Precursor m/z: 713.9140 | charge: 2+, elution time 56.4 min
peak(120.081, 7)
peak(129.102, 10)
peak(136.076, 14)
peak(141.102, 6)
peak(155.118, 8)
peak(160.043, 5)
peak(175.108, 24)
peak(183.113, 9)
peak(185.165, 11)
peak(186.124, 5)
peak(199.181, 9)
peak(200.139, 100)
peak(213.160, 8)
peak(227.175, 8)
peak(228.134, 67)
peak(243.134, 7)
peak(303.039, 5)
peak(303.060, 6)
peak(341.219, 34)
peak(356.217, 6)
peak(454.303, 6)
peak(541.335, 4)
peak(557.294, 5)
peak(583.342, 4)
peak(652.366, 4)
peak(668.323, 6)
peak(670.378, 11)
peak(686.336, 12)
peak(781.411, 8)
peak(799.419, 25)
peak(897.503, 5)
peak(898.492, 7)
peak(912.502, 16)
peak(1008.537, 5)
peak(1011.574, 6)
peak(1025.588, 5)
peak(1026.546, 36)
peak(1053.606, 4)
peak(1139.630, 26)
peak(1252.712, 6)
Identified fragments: [(175.108, "y2"), (185.165, "int(LV-CO)"), (186.124, "int(GK)"), (199.181, "int(II-CO)"), (200.139, "a2"), (213.160, "int(LV)"), (227.175, "int(II)"), (228.134, "b2"), (243.134, "int(LE)"), (341.219, "b3"), (356.217, "int(ILE)"), (454.303, "b4"), (583.342, "b5"), (897.503, "b8"), (1008.537, "b9-H2O"), (1026.546, "b9"), (1139.630, "b10"), (1252.712, "b11")]
Match: NIILEEGKEILVG
Estimated confidence: 99%
Modifications: none
Monoisotopic mass: 1425.8079 Da
Error: +3.9 ppm
Bond coverage: 8 of 12
Source protein: Cofilin-1 (CFL1, P23528)
Residues the ladder does not order: N1-I2, E6-K8, V12-G13

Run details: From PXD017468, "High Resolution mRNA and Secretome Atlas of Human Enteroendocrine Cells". The analysed material came from Homo sapiens. Human gut organoids were induced to form enteroendocrine cells by transient NEUROG3 expression to map the hormones and peptides these cells secrete. Conditioned media from forskolin-stimulated organoids were split by a 10 kDa filter, and the endogenous peptide filtrate was analysed by LC-MS. Ileal enteroendocrine organoid secretomes are compared with control organoids in triplicate. Sample details: material: organoid conditioned medium; treatment: forskolin; dose: 10 µM; time: 24 h secretion after 5 days differentiation; extract: 10 kDa filtrate, endogenous peptides. The protein sample was treated with trypsin for digestion. The spectra come from Q Exactive HF, and fragmentation was by HCD.